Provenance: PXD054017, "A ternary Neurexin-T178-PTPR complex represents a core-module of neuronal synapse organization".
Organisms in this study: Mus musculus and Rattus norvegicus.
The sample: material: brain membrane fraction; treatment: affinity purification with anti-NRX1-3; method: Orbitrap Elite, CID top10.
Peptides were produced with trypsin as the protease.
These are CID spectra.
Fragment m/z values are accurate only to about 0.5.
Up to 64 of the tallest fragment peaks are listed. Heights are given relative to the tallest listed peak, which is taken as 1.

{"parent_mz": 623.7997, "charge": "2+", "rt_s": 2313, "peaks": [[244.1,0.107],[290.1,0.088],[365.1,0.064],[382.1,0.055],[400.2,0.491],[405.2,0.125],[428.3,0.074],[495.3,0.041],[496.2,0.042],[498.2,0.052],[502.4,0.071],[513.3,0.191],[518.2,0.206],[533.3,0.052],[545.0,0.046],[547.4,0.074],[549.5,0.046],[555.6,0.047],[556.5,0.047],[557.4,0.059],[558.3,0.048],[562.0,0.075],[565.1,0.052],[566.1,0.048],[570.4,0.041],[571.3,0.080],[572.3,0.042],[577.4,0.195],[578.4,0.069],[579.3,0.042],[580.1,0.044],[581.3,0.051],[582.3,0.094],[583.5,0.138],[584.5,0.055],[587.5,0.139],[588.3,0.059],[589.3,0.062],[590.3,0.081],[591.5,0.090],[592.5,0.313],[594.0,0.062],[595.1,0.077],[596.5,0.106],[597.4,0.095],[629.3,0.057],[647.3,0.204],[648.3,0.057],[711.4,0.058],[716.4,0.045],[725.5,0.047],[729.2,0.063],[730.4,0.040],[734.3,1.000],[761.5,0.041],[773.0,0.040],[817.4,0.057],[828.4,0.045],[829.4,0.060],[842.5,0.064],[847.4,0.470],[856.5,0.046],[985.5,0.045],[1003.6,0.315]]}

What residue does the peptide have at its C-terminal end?
R (arginine).

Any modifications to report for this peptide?
Modified: yes (formylation on K3).

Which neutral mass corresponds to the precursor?
1245.585 Da = 2 × (m/z − 1.00728).

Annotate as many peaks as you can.
290.1 y2
405.2 y3
518.2 y4
647.3 y5
734.3 y6
847.4 y7
1003.6 y8
244.1 b2
400.2 b3
513.3 b4
729.2 b6
842.5 b7
629.3 y5-18
716.4 y6-18
829.4 y7-18
985.5 y8-18
382.1 b3-18
495.3 b4-18
496.2 b4-17
582.3 b5-18
711.4 b6-18
648.3 y5 iso1

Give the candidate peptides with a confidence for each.
DQK[Formyl]LSELDDR (prob. 90%)

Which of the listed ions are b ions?
b2, b3, b4, b6 and b7.

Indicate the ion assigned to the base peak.
The peak at m/z 734.3 belongs to y6, i.e. the last 6 residues (SELDDR), charge 1+.

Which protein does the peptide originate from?
Vesicle-associated membrane protein 1 (Vamp1, Q62442, Mus musculus), residues 59 to 68 (shared; other genes: 5).

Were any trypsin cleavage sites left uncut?
No site was missed.